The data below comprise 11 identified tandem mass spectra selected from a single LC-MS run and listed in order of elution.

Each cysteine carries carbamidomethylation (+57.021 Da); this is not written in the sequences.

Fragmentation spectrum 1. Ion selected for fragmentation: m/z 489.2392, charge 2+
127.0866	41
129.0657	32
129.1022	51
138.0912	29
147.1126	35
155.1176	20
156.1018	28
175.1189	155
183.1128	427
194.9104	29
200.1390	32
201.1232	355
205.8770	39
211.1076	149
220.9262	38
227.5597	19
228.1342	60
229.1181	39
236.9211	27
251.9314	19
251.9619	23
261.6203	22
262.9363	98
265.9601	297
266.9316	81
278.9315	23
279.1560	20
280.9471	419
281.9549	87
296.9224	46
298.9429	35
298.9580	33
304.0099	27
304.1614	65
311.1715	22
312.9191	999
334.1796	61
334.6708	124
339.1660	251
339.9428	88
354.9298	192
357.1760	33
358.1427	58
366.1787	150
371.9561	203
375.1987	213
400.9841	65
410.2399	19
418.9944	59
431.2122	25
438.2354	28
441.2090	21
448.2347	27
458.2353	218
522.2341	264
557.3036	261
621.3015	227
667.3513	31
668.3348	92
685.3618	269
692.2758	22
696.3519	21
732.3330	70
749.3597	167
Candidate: EVQVM[+15.9949]AER
Assignment confidence: confident, 99%
Precursor mass error: -1.0 ppm
Cleavages seen: 6 of 7
Order taken from the database: E1-V2
Ion assignments:
- 175.1189: y1
- 201.1232: a2
- 211.1076: b2-H2O
- 229.1181: b2
- 261.6203: y4++
- 304.1614: y2
- 339.1660: b3-H2O
- 357.1760: b3
- 366.1787: y6-H2O++
- 375.1987: y3
- 438.2354: b4-H2O
- 458.2353: y4-CH4SO
- 522.2341: y4
- 557.3036: y5-CH4SO
- 621.3015: y5
- 685.3618: y6-CH4SO
- 732.3330: y6-NH3
- 749.3597: y6

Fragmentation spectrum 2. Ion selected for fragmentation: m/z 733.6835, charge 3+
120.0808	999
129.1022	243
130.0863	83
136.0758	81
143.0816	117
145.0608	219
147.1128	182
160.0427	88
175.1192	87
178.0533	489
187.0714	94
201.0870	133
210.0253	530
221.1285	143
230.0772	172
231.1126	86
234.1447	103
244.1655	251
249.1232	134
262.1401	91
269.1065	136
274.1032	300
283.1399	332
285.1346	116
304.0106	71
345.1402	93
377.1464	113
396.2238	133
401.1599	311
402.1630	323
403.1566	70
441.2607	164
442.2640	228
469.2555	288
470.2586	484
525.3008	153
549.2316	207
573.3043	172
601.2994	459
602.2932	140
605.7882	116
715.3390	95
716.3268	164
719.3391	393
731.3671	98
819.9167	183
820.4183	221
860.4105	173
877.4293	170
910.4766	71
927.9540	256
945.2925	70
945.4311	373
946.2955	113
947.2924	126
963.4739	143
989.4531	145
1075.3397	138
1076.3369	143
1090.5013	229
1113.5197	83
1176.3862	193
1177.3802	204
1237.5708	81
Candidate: SGEATDGARPQALPEPMQESK
Assignment confidence: probable, 90%
Precursor mass error: +0.6 ppm
Cleavages seen: 9 of 20
Order taken from the database: S1-G2, G7-L13, P14-E15, P16-E19
Ion assignments:
- 129.1022: y1-H2O
- 130.0863: y1-NH3
- 145.0608: b2
- 147.1128: y1
- 234.1447: y2
- 274.1032: b3
- 345.1402: b4
- 719.3391: y6
- 819.9167: y15++
- 820.4183: y15++ iso1
- 877.4293: y16++
- 927.9540: y17++
- 945.4311: y8
- 963.4739: y18++
- 1237.5708: b13-NH3
Probably mixed in: NDFTEEEEAQVR, charge 2, m/z 733.83; its peaks: y1 175.1192, b2 230.0772, b3 377.1464, y6 731.3671, y7 860.4105, y8 989.4531, y9 1090.5013

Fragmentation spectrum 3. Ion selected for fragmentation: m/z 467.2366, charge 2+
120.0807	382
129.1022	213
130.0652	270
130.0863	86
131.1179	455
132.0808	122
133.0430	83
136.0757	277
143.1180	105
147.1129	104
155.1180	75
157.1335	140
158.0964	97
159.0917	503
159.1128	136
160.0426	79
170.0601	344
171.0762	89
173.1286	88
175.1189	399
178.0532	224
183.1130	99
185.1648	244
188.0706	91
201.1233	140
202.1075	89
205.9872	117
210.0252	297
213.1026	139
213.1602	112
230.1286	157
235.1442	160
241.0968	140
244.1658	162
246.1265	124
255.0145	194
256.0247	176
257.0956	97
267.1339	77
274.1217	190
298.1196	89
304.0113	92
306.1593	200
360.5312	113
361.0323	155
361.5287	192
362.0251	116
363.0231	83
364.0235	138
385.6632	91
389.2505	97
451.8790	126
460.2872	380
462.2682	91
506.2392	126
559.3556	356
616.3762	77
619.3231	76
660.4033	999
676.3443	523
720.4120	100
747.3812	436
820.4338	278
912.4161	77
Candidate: WAGLAEMR
Assignment confidence: confident, 99%
Precursor mass error: +5.2 ppm
Cleavages seen: 6 of 7
Order taken from the database: A5-E6
Ion assignments:
- 159.0917: imm. W
- 175.1189: y1
- 230.1286: a2
- 306.1593: y2
- 506.2392: y4
- 619.3231: y5
- 676.3443: y6
- 747.3812: y7

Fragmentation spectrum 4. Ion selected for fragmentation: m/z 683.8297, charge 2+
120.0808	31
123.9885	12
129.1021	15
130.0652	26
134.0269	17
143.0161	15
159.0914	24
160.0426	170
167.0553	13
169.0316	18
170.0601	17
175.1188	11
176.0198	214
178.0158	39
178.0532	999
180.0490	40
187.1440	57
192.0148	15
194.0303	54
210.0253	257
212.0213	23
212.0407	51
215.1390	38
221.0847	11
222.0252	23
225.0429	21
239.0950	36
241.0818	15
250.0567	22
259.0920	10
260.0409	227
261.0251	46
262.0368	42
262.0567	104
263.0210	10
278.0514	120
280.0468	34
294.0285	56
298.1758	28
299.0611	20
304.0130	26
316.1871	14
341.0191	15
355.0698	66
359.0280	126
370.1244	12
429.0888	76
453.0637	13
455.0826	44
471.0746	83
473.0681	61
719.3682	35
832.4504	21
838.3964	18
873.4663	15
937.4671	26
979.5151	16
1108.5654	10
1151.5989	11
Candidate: EEEFLTNELSR
Assignment confidence: probable, 90%
Precursor mass error: +2.6 ppm
Cleavages seen: 5 of 10
Order taken from the database: T6-S10
Ion assignments:
- 120.0808: imm. F
- 175.1188: y1
- 241.0818: b2-H2O
- 259.0920: b2
- 370.1244: b3-H2O
- 719.3682: y6
- 832.4504: y7
- 979.5151: y8
- 1108.5654: y9
Probably mixed in: TLTIVDTGIGM[+15.9949]TK, charge 2, m/z 683.37; its peaks: b2 215.1390, b3 316.1871, y8 838.3964, y9 937.4671, y11 1151.5989

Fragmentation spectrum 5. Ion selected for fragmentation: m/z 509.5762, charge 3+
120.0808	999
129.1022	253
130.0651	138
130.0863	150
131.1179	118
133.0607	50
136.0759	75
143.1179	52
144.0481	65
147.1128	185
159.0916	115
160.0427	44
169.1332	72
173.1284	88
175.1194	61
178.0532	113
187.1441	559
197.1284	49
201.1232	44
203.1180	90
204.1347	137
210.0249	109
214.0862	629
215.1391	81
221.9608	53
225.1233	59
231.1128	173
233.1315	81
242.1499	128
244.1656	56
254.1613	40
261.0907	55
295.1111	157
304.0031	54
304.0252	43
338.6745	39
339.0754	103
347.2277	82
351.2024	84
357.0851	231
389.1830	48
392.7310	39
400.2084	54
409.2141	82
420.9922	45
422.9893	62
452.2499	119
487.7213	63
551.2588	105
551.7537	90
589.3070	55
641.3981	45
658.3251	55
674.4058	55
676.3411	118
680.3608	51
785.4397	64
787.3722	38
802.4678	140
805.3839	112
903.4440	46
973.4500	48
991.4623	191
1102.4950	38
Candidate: FM[+15.9949]LQWESHTFGK
Assignment confidence: confident, 99%
Precursor mass error: +2.9 ppm
Cleavages seen: 9 of 11
Order taken from the database: F1-M2, L3-Q4
Ion assignments:
- 120.0808: imm. F
- 129.1022: y1-H2O
- 130.0863: y1-NH3
- 147.1128: y1
- 159.0916: imm. W
- 204.1347: y2
- 231.1128: b2-CH4SO
- 295.1111: b2
- 338.6745: y6++
- 351.2024: y3
- 389.1830: internal-M[+15.9949]LQ
- 452.2499: y4
- 487.7213: y8-NH3++
- 551.2588: y9-H2O++
- 551.7537: y9-NH3++
- 589.3070: y5
- 658.3251: y6-H2O
- 676.3411: y6
- 787.3722: y7-H2O
- 805.3839: y7
- 973.4500: y8-H2O
- 991.4623: y8
- 1102.4950: y9-NH3

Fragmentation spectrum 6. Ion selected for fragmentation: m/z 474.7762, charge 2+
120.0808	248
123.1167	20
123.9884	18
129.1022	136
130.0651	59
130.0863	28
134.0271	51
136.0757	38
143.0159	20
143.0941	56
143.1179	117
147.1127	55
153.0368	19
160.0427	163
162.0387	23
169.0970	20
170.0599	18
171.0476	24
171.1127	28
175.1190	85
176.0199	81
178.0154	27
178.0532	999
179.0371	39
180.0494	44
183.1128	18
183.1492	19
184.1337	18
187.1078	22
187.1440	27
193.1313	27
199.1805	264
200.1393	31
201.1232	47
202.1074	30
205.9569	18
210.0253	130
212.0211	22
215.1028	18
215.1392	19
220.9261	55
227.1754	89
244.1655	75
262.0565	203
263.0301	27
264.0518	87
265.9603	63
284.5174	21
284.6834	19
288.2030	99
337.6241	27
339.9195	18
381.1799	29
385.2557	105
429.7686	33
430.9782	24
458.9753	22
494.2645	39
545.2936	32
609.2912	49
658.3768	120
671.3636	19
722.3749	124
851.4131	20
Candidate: LILDLSM[+15.9949]K
Assignment confidence: probable, 90%
Precursor mass error: +1.8 ppm
Cleavages seen: 5 of 7
Order taken from the database: S6-M7
Ion assignments:
- 129.1022: y1-H2O
- 130.0863: y1-NH3
- 147.1127: y1
- 199.1805: a2
- 227.1754: b2
- 381.1799: y3
- 494.2645: y4
- 545.2936: y5-CH4SO
- 609.2912: y5
- 658.3768: y6-CH4SO
- 722.3749: y6

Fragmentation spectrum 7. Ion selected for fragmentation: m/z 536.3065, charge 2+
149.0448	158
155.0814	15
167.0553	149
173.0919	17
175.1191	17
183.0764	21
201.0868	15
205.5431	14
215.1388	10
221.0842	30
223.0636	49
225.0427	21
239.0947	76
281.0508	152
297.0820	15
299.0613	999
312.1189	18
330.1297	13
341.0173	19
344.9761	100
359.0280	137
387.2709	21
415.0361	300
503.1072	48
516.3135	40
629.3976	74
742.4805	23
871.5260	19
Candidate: EAEILEVLR
Assignment confidence: probable, 90%
Precursor mass error: +1.2 ppm
Cleavages seen: 6 of 8
Order taken from the database: E1-A2, V7-L8
Ion assignments:
- 173.0919: a2
- 175.1191: y1
- 183.0764: b2-H2O
- 201.0868: b2
- 312.1189: b3-H2O
- 330.1297: b3
- 387.2709: y3
- 516.3135: y4
- 629.3976: y5
- 742.4805: y6
- 871.5260: y7

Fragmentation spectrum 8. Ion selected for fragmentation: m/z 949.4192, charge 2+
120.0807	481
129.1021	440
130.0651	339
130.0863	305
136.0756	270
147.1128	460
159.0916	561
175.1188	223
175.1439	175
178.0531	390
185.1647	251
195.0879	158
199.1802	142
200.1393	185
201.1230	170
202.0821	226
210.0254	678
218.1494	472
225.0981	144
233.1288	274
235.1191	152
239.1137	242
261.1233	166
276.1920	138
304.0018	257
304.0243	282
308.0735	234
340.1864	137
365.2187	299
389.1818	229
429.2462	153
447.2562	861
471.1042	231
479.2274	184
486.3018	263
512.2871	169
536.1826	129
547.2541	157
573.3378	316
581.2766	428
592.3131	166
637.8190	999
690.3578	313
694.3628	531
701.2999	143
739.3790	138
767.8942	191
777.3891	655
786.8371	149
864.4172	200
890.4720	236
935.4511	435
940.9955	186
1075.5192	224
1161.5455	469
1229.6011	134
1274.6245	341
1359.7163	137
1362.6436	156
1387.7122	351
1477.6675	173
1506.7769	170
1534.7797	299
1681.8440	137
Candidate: CM[+15.9949]LDWTDCNLSPTLR
Assignment confidence: probable, 90%
Precursor mass error: +3.7 ppm
Cleavages seen: 7 of 14
Order taken from the database: C1-M2, W5-T6, D7-L10, P12-L14
Ion assignments:
- 159.0916: imm. W
- 175.1188: y1
- 308.0735: b2
- 486.3018: y4
- 536.1826: b4
- 573.3378: y5
- 1075.5192: y9
- 1362.6436: y11
- 1477.6675: y12

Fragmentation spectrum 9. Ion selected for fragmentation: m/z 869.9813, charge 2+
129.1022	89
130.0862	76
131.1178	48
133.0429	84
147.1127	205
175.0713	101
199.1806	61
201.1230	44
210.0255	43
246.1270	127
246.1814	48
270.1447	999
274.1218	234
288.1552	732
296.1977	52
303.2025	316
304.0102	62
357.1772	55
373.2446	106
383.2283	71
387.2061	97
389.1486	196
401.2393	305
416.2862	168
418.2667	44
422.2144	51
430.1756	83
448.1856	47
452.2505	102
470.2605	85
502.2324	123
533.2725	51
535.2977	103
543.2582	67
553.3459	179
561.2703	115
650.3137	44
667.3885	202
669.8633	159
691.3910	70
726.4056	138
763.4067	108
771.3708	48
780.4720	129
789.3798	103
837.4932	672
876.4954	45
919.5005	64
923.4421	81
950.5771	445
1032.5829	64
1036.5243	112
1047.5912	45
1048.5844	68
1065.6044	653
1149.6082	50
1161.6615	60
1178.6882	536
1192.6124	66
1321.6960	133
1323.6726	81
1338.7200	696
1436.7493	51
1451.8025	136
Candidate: SSLLCLDLGLNHIGVK
Assignment confidence: confident, 99%
Precursor mass error: +1.9 ppm
Cleavages seen: 14 of 15
Order taken from the database: none
Ion assignments:
- 129.1022: y1-H2O
- 130.0862: y1-NH3
- 133.0429: imm. C(cam)
- 147.1127: y1
- 175.0713: b2
- 201.1230: internal-SL
- 246.1270: internal-LC-CO
- 246.1814: y2
- 270.1447: b3-H2O
- 274.1218: internal-LC
- 288.1552: b3
- 303.2025: y3
- 373.2446: a4
- 383.2283: b4-H2O
- 387.2061: internal-LLC
- 389.1486: internal-CLD
- 401.2393: b4
- 416.2862: y4
- 422.2144: internal-GLNH
- 502.2324: internal-LCLD
- 533.2725: a5
- 543.2582: b5-H2O
- 553.3459: y5
- 561.2703: b5
- 667.3885: y6
- 669.8633: y12++
- 726.4056: y13++
- 771.3708: b7-H2O
- 780.4720: y7
- 789.3798: b7
- 837.4932: y8
- 950.5771: y9
- 1047.5912: y10-H2O
- 1048.5844: y10-NH3
- 1065.6044: y10
- 1161.6615: y11-NH3
- 1178.6882: y11
- 1321.6960: y12-NH3
- 1323.6726: b12
- 1338.7200: y12
- 1436.7493: b13
- 1451.8025: y13

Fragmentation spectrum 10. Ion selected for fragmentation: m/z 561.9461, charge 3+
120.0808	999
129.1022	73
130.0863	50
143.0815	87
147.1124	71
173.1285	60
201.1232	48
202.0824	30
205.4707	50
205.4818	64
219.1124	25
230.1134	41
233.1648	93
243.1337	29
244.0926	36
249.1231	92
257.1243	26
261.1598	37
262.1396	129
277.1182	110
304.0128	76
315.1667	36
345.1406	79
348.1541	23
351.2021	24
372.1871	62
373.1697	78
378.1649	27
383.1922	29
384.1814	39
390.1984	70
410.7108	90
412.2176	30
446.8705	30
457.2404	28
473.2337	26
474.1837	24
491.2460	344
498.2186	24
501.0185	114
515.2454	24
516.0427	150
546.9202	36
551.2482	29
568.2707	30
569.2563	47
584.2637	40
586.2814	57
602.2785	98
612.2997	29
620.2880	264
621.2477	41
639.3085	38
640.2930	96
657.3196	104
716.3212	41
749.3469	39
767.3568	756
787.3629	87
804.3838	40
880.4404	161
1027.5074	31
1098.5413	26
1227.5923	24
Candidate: AANSLEAFIFETQDK
Assignment confidence: confident, 99%
Precursor mass error: +0.8 ppm
Cleavages seen: 12 of 14
Order taken from the database: S4-L5
Ion assignments:
- 120.0808: imm. F
- 129.1022: y1-H2O
- 130.0863: y1-NH3
- 143.0815: b2
- 147.1124: y1
- 173.1285: internal-SL-CO
- 201.1232: internal-SL
- 202.0824: internal-NS
- 219.1124: internal-AF
- 230.1134: internal-TQ
- 233.1648: internal-FI-CO
- 243.1337: internal-LE
- 244.0926: internal-QD
- 249.1231: internal-FE-CO
- 257.1243: b3
- 261.1598: internal-FI
- 262.1396: y2
- 277.1182: internal-FE
- 315.1667: internal-NSL
- 345.1406: internal-TQD
- 348.1541: internal-EAF
- 372.1871: y3-H2O
- 373.1697: y3-NH3
- 378.1649: internal-FET
- 384.1814: y6++
- 390.1984: y3
- 457.2404: b5
- 473.2337: y4-H2O
- 474.1837: internal-ETQD
- 491.2460: y4
- 568.2707: b6-H2O
- 569.2563: b6-NH3
- 586.2814: b6
- 602.2785: y5-H2O
- 620.2880: y5
- 639.3085: b7-H2O
- 640.2930: b7-NH3
- 657.3196: b7
- 749.3469: y6-H2O
- 767.3568: y6
- 787.3629: b8-NH3
- 804.3838: b8
- 880.4404: y7
- 1027.5074: y8
- 1098.5413: y9
- 1227.5923: y10

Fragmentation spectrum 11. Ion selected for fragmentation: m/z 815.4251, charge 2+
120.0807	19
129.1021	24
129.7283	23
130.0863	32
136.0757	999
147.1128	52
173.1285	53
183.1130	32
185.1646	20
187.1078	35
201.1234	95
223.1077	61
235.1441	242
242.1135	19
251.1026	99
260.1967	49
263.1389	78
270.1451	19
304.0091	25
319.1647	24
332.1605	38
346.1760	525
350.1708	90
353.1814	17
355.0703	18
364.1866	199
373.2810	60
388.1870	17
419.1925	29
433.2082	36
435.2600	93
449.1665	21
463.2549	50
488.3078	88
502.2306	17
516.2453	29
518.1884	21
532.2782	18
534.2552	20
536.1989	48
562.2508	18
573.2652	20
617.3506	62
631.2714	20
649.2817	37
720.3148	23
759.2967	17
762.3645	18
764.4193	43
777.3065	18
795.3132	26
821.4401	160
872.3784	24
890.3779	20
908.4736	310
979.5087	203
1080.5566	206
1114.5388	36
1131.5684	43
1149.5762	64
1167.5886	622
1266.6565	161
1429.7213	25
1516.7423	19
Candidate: LSYVSTASGFEDLLK
Assignment confidence: confident, 99%
Precursor mass error: +3.6 ppm
Cleavages seen: 14 of 14
Order taken from the database: none
Ion assignments:
- 120.0807: imm. F
- 129.1021: y1-H2O
- 130.0863: y1-NH3
- 136.0757: imm. Y
- 147.1128: y1
- 173.1285: a2
- 183.1130: b2-H2O
- 187.1078: internal-VS
- 201.1234: b2
- 223.1077: internal-SY-CO
- 235.1441: internal-YV-CO
- 251.1026: internal-SY
- 260.1967: y2
- 263.1389: internal-YV
- 332.1605: internal-SYV-H2O
- 346.1760: b3-H2O
- 350.1708: internal-SYV
- 364.1866: b3
- 373.2810: y3
- 435.2600: a4
- 449.1665: internal-GFED
- 463.2549: b4
- 488.3078: y4
- 532.2782: b5-H2O
- 617.3506: y5
- 764.4193: y6
- 821.4401: y7
- 908.4736: y8
- 979.5087: y9
- 1080.5566: y10
- 1149.5762: y11-H2O
- 1167.5886: y11
- 1266.6565: y12
- 1429.7213: y13
- 1516.7423: y14

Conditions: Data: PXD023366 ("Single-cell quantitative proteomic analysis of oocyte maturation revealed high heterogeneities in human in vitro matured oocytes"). The sample material stems from Homo sapiens. Sample details: material: oocyte (single cell); time: metaphase II; treatment: in vitro maturation. Enzyme used for proteolysis: trypsin. Mass spectrometer: Q Exactive HF. Fragmentation method: HCD.